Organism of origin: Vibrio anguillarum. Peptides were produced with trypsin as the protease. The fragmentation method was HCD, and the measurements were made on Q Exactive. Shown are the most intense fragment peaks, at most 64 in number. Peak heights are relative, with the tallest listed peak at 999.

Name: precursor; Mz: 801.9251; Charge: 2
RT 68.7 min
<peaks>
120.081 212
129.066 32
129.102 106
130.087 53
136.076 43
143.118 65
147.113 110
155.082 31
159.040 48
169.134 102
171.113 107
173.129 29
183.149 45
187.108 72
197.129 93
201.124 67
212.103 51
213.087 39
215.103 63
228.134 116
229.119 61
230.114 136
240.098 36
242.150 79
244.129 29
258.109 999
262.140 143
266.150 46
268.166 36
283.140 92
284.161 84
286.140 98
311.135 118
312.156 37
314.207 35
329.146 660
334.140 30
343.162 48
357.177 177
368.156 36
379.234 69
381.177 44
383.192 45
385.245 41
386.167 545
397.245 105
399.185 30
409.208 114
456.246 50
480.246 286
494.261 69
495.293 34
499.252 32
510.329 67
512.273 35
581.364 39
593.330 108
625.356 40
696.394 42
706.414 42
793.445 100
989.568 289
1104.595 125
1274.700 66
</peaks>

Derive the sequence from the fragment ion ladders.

Precursor: m/z 801.9251; charge: 2+; neutral mass: 1601.836 Da.

Start at 19.018 (water plus a proton) and follow the y series from the C-terminus:
y1 147.113: +128.095 = K
y2 262.140: +115.027 = D
y3 409.208: +147.068 = F
y4 480.246: +71.038 = A
y5 593.330: +113.084 = L/I
y6 706.414: +113.084 = L/I
y7 793.445: +87.031 = S
y9 989.568: +196.123 = possibly P + V (order not shown)
y10 1104.595: +115.027 = D
y12 1274.700: +170.105 = possibly A + V, or G + L/I (order not shown)
Final y -> MH+: 328.14 = a stretch that the mass alone does not identify

b ladder as read from the N-terminus, with a proton (1.007) as the base:
b1 159.040: +158.033 = D with the terminal +43.01
b2 258.109: +99.069 = V
b3 329.146: +71.037 = A
b4 386.167: +57.021 = G
b5 499.252: +113.085 = L/I

That gives [+43.0058]-DVAGLD[gap 196.123]SLLAFDK; these steps do not settle the rest. Each L may be isoleucine.

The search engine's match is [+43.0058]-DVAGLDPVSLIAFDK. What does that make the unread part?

196.123 = PV (calculated 196.121)
Peptide mass: 1601.830 Da (calculated).

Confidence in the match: 0.90
Fragment ions: 258.109 b2, 329.146 b3, 386.167 b4, 989.568 y9, 480.246 y4, 120.081 immonium F, 357.177 int AGLD, 262.140 y2, 230.114 a2, 1104.595 y10, 311.135 b3-H2O, 228.134 int VAG, 409.208 y3, 147.113 y1, 593.330 y5, 171.113 int VA, 129.102 y1-H2O, 397.245 int PVSL, 169.134 int PV-CO, 793.445 y7, 286.140 int GLD, 197.129 int PV, 284.161 int PVS, 242.150 int AGL, 187.108 int VS, 201.124 int SL, 510.329 int PVSLI, 1274.700 y12, 143.118 int VA-CO, 229.119 int LD, 130.087 y1-NH3, 159.040 b1, 266.150 int PVS-H2O, 383.192 int GLDP, 706.414 y6, 385.245 int SLIA, 581.364 int PVSLIA, 213.087 int DP, 312.156 int DPV, 240.098 b2-H2O, 368.156 b4-H2O, 314.207 int SLI, 129.066 int AG, 499.252 b5, 399.185 int DPVS, 334.140 int AFD, 244.129 y2-H2O, 173.129 int SL-CO